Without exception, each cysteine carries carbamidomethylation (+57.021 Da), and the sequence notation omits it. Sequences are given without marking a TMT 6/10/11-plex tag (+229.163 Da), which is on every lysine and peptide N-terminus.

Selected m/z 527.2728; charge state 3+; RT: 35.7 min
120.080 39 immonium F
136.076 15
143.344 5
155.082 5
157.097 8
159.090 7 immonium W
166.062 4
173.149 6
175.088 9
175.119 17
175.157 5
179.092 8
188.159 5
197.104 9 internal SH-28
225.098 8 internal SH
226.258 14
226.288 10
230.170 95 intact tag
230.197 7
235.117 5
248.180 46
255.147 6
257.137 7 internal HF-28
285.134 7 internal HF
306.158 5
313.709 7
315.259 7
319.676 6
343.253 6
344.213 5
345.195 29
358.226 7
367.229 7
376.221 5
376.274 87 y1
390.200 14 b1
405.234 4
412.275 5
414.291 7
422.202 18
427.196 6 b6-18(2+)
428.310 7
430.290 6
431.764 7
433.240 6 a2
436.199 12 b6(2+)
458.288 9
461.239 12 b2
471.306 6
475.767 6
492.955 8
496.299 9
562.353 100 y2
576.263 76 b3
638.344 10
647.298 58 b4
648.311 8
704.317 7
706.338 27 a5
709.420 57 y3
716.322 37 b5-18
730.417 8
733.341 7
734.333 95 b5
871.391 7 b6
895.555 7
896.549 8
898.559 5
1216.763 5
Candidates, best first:
* CADASHFWK (prob. 0.99)
Mods: only the fixed ones
Formula: C66[13C]8H108N16[15N]2O18S
Explained intensity: 65%
Protein match: Oncostatin-M-specific receptor subunit beta (OSMR, Q99650)
Position in protein: 406-414
Residues whose order the peaks leave open: none

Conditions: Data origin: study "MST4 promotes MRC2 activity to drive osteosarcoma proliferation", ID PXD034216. The sample originates from Homo sapiens. The sample: strain: SaOS-2; material: osteosarcoma cells; tmt mix: MST4 overexpression and empty vector control, three replicates each. Digested with trypsin. Fragmentation by HCD; spectra measured on Orbitrap Fusion.